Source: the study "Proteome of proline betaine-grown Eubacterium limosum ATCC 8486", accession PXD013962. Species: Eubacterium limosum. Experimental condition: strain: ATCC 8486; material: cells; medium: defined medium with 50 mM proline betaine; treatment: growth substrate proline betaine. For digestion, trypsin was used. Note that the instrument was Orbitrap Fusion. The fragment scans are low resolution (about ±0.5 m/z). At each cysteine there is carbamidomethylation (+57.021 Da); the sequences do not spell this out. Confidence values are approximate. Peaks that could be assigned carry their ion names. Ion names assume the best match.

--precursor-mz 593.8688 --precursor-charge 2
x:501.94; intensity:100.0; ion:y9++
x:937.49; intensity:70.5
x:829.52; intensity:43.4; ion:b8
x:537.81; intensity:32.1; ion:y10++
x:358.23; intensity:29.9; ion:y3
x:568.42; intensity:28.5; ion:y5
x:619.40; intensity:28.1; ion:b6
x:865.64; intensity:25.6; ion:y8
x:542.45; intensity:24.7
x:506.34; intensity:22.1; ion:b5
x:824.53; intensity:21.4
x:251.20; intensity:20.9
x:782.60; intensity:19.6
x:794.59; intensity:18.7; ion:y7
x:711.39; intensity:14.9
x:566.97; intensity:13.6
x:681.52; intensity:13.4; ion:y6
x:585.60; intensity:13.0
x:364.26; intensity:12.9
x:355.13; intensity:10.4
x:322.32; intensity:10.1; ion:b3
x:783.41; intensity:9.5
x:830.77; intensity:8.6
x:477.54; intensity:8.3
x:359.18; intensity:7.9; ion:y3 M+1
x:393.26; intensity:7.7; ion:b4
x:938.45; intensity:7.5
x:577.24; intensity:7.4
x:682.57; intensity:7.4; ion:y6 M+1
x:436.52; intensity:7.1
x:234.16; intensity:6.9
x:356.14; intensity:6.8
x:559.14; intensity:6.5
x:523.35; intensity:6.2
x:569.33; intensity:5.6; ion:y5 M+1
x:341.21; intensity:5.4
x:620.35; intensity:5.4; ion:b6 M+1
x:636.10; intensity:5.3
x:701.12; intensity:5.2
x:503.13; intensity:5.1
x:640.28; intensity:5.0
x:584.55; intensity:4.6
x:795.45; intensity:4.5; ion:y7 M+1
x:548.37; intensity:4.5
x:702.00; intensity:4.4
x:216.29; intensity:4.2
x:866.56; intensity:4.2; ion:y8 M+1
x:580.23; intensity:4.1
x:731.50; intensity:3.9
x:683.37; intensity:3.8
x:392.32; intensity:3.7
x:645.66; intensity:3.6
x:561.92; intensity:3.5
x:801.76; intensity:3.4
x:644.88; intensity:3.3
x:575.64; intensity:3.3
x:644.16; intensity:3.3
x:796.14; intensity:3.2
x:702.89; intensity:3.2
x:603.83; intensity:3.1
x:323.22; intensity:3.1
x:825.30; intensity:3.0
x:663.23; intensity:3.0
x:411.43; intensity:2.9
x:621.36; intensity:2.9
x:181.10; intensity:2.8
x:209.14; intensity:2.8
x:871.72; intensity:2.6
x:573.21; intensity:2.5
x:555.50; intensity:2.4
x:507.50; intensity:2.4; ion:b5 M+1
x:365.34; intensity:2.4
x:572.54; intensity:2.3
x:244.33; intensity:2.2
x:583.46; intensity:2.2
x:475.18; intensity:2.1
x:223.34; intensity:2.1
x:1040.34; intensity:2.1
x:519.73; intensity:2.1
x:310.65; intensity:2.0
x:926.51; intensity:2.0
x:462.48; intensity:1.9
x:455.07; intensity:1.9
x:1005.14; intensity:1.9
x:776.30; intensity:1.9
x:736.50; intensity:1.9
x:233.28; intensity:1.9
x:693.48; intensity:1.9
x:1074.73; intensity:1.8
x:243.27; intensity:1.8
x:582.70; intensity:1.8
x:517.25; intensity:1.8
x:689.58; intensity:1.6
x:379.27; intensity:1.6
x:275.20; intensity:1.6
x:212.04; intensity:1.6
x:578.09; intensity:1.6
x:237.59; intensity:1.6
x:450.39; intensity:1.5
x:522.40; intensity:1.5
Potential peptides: {"IAHAILPIPNK": 0.99}
Modified residues: none
Chemical formula: C56H95N15O13
Matched intensity: 46%
Bond coverage: 7 of 10
Order taken from the database: P7-I8, P9-K11